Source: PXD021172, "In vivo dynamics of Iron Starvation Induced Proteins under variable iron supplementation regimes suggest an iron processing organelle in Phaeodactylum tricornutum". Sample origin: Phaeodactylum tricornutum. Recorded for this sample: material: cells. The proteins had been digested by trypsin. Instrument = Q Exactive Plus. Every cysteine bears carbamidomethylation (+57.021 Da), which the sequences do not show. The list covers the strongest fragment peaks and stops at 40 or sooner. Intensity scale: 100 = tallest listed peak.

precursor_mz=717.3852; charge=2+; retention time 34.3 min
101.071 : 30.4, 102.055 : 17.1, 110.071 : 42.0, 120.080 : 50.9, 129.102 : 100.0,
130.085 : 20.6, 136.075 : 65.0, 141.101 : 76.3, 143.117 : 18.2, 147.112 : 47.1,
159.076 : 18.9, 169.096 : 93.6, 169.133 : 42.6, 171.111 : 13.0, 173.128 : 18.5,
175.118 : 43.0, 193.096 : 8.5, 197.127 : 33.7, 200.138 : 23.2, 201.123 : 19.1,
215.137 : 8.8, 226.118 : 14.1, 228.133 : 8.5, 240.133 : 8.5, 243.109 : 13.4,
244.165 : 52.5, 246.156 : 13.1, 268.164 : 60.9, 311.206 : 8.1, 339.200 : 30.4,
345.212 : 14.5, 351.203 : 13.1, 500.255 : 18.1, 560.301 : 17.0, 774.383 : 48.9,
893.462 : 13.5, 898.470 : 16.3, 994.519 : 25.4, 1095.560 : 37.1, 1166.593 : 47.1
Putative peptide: APVATTSFVNTTPK
Confidence in the match: 0.99
Modifications: none; Precursor error: -0.2 ppm; Intensity explained: 64%; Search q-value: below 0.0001; Protein: valine--tRNA ligase (PTTT1_LOCUS4101, A0A8J9X160); Measured neutral mass: 1432.756 Da; Order taken from the database: A1-P2, S7-V9, N10-T11
Fragment annotation: 129.102: y1-18; 169.096: b2; 141.101: a2; 268.164: b3; 244.165: y2; 120.080: immonium F; 147.112: y1; 1166.593: y11; 169.133: int. PV-28; 1095.560: y10; 197.127: int. PV; 339.200: b4; 994.519: y9; 130.085: y1-17; 143.117: int. VA-28; 560.301: y5; 345.212: y3; 893.462: y8; 171.111: int. VA; 311.206: a4